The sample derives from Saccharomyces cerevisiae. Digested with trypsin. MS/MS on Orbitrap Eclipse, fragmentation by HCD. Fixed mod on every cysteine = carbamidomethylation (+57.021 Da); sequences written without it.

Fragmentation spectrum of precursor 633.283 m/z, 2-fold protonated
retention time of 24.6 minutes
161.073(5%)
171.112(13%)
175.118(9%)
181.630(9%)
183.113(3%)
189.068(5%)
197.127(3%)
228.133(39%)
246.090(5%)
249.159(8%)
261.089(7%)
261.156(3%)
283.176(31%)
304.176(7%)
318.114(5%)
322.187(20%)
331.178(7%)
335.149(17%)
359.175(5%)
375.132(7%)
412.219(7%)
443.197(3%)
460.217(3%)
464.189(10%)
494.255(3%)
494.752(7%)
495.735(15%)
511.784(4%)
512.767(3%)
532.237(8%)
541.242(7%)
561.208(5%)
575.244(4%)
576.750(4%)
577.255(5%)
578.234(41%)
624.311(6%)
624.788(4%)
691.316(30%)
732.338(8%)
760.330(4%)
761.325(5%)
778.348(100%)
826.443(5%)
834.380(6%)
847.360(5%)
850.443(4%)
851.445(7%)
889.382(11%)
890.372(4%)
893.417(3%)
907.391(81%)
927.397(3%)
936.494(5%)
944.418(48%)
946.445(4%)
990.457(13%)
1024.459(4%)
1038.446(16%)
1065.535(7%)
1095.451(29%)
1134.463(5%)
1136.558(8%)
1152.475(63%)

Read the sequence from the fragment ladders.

For precursor m/z 633.283 and charge 2+: neutral mass 1264.551 Da.

y series, read from the C-terminus, beginning at water plus a proton (19.018):
y1 175.118: +156.100 = R
y2 335.149: +160.031 = C(+57.02)
y3 464.189: +129.040 = E
y4 578.234: +114.045 = N
y5 691.316: +113.082 = L/I
y6 778.348: +87.032 = S
y7 907.391: +129.043 = E
y9 1095.451: +188.060 = possibly G + M, or S + T (order not shown)
y10 1152.475: +57.024 = G
Last y ion to MH+: 113.08 = L/I

b series (read from the N-terminus; start 1.007, a proton):
b2 171.112: +170.105 = possibly A + V, or G + L/I (order not shown)
b3 228.133: +57.021 = G
b4 359.175: +131.042 = M
b6 575.244: +216.069 = possibly D + T, or E + S (order not shown)

Calculated mass 1264.554 Da; matched peptide LGGMESLNECR. The ladders do not distinguish L from I.

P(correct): 0.99
Peaks accounted for: 161.07 internal-GM-CO, 171.11 b2+, 175.12 y1+, 189.07 internal-GM, 228.13 b3+, 246.09 internal-GGM, 261.09 internal-ME, 331.18 a4+, 335.15 y2+, 359.18 b4+, 375.13 internal-GGME, 464.19 y3+, 561.21 y4-NH3+, 575.24 b6+, 578.23 y4+, 691.32 y5+, 761.33 y6-NH3+, 778.35 y6+, 889.38 y7-H2O+, 890.37 y7-NH3+, 907.39 y7+, 1095.45 y9+, 1134.46 y10-H2O+, 1152.48 y10+